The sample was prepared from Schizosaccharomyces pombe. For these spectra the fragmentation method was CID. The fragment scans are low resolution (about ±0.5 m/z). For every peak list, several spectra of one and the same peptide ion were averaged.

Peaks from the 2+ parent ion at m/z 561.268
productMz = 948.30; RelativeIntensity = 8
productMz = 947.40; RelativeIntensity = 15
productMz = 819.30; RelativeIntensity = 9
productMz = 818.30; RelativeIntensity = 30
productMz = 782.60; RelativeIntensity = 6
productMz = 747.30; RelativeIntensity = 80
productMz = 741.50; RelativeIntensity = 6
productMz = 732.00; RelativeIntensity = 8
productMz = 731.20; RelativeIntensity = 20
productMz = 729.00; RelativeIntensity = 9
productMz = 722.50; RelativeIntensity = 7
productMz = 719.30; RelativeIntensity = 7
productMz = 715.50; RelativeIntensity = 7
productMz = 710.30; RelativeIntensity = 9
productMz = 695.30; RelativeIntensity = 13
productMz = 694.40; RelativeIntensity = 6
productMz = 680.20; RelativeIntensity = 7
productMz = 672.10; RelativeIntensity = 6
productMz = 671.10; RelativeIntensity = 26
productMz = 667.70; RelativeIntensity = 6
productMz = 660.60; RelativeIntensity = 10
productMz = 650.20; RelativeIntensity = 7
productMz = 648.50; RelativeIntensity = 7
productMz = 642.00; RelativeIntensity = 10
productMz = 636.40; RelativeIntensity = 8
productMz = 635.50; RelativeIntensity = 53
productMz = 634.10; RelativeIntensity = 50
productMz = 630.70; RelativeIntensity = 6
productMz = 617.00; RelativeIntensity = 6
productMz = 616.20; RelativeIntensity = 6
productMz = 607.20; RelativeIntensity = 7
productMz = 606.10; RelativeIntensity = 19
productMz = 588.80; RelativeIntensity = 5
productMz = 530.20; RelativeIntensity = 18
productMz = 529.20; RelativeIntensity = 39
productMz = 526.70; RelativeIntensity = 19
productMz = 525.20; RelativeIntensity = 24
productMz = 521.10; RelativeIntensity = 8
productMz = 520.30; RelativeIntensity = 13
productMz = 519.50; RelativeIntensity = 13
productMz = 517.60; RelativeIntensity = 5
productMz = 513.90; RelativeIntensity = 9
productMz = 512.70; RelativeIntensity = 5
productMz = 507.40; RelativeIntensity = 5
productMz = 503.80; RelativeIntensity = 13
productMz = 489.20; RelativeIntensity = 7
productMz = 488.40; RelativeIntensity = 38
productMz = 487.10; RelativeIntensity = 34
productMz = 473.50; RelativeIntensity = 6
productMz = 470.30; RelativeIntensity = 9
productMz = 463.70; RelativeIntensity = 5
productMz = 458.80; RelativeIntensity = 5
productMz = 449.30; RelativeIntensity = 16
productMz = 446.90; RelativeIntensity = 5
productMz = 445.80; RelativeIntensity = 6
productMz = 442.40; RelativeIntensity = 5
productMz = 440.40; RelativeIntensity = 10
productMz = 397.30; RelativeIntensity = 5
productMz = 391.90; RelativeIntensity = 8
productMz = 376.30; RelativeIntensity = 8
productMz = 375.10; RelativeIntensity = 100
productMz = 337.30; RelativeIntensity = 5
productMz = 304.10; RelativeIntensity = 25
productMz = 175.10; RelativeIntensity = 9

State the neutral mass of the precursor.
The m/z less the proton mass (1.00728), all multiplied by 2, is 1120.521 Da.

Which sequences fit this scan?
Q[Gln->pyro-Glu]LDM[Oxidation]FLAER
Est. probability: 99%

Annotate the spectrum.
m/z 175.10: y1
m/z 304.10: y2
m/z 375.10: y3
m/z 488.40: y4
m/z 635.50: y5
m/z 449.30: y7^2
m/z 487.10: b4
m/z 634.10: b5
m/z 747.30: b6
m/z 818.30: b7
m/z 947.40: b8
m/z 616.20: b5-18
m/z 719.30: a6
m/z 376.30: y3 M+1
m/z 489.20: y4 M+1
m/z 636.40: y5 M+1
m/z 819.30: b7 M+1
m/z 948.30: b8 M+1